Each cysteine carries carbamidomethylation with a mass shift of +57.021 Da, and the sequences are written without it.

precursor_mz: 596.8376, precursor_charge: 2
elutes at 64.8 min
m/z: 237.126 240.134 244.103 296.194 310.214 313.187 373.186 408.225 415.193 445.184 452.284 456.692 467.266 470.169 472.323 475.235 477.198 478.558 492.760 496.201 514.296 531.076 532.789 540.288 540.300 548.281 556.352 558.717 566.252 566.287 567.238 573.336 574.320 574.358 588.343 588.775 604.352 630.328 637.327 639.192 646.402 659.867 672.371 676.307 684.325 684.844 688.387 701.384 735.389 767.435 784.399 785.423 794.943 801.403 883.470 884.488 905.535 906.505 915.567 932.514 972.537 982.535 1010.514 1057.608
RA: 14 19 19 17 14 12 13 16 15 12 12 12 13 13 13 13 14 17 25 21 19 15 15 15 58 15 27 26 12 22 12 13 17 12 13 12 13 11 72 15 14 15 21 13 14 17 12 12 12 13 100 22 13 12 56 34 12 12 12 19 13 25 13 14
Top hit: LPVVFASAFNK - 99%
PTMs: none | Molecular formula: C58H89N13O14 | Calculated mass: 1191.6652 Da | Precursor error: -3.8 ppm | Share of listed intensity explained: 36% | Bonds covered: 8 of 10 | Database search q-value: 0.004 | Precursor neutral mass: 1191.661 Da | Order not fixed by the main ion series: S7-A8, N10-K11
Peak annotations: 784.40 (y(7)) | 637.33 (y(6)) | 540.30 (y(10)(2+)) | 883.47 (y(8)) | 556.35 (b(5)) | 982.54 (y(9)) | 566.29 (y(5)) | 932.51 (b(9)) | 408.23 (y(3)) | 548.28 (y(5)-H2O) | 310.21 (b(3)) | 767.44 (b(8)-H2O)

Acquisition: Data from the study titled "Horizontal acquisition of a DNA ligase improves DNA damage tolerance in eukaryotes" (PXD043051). The sample is from Adineta vaga. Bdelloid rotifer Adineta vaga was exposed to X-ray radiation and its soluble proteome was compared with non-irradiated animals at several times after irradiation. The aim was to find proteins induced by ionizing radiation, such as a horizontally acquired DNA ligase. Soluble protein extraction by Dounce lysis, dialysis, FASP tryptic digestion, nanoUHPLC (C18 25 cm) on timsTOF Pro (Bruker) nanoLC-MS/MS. Experimental condition: material: whole animal soluble protein extract. Digestion: trypsin. Instrument = timsTOF Pro.